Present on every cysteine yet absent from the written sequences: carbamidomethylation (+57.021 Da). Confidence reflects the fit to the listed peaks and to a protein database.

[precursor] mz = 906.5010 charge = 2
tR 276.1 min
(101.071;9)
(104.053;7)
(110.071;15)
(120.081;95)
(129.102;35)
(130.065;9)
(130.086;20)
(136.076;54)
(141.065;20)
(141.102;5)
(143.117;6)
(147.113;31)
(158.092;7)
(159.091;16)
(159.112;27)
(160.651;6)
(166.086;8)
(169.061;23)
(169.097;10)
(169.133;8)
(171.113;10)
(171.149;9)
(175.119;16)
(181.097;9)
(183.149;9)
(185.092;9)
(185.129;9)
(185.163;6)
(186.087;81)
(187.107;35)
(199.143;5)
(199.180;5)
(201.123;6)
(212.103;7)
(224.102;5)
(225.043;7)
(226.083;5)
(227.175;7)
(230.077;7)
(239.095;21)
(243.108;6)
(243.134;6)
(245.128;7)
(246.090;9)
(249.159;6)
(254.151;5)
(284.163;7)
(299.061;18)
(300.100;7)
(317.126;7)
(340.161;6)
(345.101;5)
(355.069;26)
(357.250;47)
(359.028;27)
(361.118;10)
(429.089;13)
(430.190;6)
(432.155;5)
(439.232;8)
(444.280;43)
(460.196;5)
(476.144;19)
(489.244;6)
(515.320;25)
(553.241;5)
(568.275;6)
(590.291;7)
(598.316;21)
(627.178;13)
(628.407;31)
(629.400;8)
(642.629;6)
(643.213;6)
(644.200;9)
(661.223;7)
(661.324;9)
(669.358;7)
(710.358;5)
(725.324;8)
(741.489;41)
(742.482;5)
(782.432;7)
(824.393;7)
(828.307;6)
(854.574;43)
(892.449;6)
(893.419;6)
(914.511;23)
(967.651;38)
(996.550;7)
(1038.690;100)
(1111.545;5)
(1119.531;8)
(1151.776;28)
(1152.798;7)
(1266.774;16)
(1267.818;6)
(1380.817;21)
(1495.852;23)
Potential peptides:
1. ANMDNDIALLLLASPIK (99%)
PTMs: none
Molecular formula: C80H138N20O25S
Theoretical neutral mass: 1810.9863 Da
Matched intensity: 48%
Residues the ladder does not order: A1-N2, N5-D6, P15-I16
Peak labels: y1 +K 147.113, y3 +PI 357.250, y4 +S 444.280, y5 +A 515.320, y6 +L 628.407, y7 +L 741.489, y8 +L 854.574, y9 +L 967.651, y10 +A 1038.690, y11 +I 1151.776, y14 +DND 1495.852, b2 +AN 186.087, b3 +M 317.126, b4 +D 432.155, b6 +ND 661.223, y1-H2O 129.102, y1-NH3 130.086, b2-NH3 169.061, b3-NH3 300.100, b6-H2O 643.213, b6-NH3 644.200, b8-NH3 828.307, a2 158.092, SP internal 185.092, IA internal 185.129, LL-CO internal 199.180, LL internal 227.175, DN internal 230.077, NM internal 246.090, DND internal 345.101, NMD internal 361.118, MDND internal 476.144, immonium M 104.053

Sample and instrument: The sample was sourced from Homo sapiens. Sample conditions: material: ejaculated spermatozoa. Protease for the digest: trypsin. MS/MS fragmentation: HCD.